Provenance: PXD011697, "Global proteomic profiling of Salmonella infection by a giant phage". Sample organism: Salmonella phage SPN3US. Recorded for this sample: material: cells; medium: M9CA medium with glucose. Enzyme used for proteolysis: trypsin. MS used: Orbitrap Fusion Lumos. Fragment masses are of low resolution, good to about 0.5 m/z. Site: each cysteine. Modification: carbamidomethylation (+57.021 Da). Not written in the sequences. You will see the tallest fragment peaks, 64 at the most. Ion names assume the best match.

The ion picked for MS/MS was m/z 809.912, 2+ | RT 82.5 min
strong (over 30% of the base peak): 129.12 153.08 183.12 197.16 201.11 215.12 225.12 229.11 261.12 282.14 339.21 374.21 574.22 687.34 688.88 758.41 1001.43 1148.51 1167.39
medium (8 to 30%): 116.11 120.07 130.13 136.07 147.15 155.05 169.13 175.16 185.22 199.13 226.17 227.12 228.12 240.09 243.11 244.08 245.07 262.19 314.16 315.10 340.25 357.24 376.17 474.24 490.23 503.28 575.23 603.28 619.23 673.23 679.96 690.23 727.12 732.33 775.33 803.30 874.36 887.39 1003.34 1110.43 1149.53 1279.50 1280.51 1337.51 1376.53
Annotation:
mz,ion
147.15,y1 +K
261.12,y2 +N
374.21,y3 +L
503.28,y4 +E
574.22,y5 +A
687.34,y6 +L
758.41,y7 +A
887.39,y8 +E
1001.43,y9 +N
1148.51,y10 +F
1279.50,y11 +M
1376.53,y12 +P
688.88,y12^2
243.11,b2 +(+42.01)-TV
732.33,b6
129.12,y1-18
357.24,y3-17
225.12,b2-18
116.11,a1
215.12,a2
120.07,immonium F
575.23,y5+i
1149.53,y10+i
Shortlist:
- (+42.01)-TVPMFNEALAELNK, 0.80
Observed mass: 1617.809 Da